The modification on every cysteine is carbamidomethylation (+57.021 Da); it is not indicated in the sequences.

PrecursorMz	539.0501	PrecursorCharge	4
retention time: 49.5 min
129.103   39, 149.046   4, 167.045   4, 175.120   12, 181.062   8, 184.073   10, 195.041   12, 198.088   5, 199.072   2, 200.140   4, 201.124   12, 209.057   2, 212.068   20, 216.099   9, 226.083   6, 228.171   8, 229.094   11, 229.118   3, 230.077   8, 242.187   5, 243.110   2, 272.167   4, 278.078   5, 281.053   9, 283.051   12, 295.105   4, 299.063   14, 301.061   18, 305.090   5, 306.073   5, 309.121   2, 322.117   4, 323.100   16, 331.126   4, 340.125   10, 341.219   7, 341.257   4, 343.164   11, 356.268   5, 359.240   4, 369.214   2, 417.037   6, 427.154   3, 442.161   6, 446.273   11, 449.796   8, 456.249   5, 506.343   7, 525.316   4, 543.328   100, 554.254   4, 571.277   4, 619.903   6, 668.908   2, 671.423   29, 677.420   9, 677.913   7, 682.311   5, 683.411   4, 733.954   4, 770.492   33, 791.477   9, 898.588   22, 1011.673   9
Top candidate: NNQSQDLDNLIKVKPSALR 99%
Modifications: none
Elemental formula: C91H157N29O31
Precursor error: +5.2 ppm
Intensity explained: 64%
Cleavages seen: 13 of 18
From protein: Sciellin (SCEL, O95171)
Residues: 521-539
Order not shown by the fragments: Q3-Q5, N9-L10, A17-L18
Annotation:
543.328 y5
770.492 y7
671.423 y6
898.588 y8
212.068 b2-NH3
201.124 DL-CO internal
175.120 y1
446.273 y4
229.094 b2
343.164 LDN internal
340.125 b3-NH3
216.099 QS internal
1011.673 y9
791.477 y14 2+
677.420 y12 2+
230.077 DN internal
228.171 KV internal
449.796 y8 2+
506.343 y9 2+
341.219 NLI internal
619.903 y11 2+
356.268 KVK internal
198.088 QS-H2O internal
242.187 IK internal
456.249 LDNL internal
341.257 IKV internal
331.126 SQD internal
733.954 y13 2+
525.316 y5-H2O
272.167 y5 2+
359.240 y3
229.118 DL internal
243.110 NQ internal
668.908 y12-NH3 2+
369.214 PSAL internal

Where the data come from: The sample was sourced from Homo sapiens. Protease used: trypsin. The fragmentation method was HCD.